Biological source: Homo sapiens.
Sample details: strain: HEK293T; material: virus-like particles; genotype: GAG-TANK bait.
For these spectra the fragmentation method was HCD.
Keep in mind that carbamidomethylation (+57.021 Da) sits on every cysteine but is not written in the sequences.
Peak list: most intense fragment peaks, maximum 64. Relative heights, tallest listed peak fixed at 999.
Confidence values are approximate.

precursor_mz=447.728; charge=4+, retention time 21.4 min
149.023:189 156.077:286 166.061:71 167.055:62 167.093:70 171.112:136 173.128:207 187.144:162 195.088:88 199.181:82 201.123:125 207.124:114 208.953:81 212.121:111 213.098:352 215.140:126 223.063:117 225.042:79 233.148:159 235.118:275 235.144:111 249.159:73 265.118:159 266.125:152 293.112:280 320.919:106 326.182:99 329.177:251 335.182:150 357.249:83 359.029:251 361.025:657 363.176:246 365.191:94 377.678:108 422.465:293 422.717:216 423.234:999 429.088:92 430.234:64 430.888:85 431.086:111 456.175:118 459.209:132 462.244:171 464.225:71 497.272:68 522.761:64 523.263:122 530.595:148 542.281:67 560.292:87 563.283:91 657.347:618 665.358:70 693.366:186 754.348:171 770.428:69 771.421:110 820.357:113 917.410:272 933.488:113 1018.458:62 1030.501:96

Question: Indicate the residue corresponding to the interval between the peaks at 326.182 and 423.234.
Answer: Taking the difference yields 97.052, in agreement with proline (P), residue mass 97.053.

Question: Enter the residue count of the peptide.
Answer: Peptide length = 16 residues.

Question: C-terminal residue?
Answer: Histidine [H].

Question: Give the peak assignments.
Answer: y1 +H at 156.077 | y2 +G at 213.098 | y3 +L at 326.182 | y4 +P at 423.234 | y4^2 at 212.121 | y5 +H at 560.292 | y6 +P at 657.347 | y6^2 at 329.177 | y7 +I at 770.428 | y8 +Y at 933.488 | y14^3 at 530.595 | y15^4 +P at 422.465 | b5 at 464.225 | b9 at 1018.458 | y2-H2O at 195.088 | y9-H2O^2 at 522.761 | a2 at 171.112 | internal AGH at 266.125 | internal PAGH at 363.176 | internal AGHV at 365.191 | internal YEY at 456.175 | internal PAGHV at 462.244 | y15^4 13C at 422.717

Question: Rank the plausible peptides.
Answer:
1) TPAGHVYEYIPHPLGH | 99%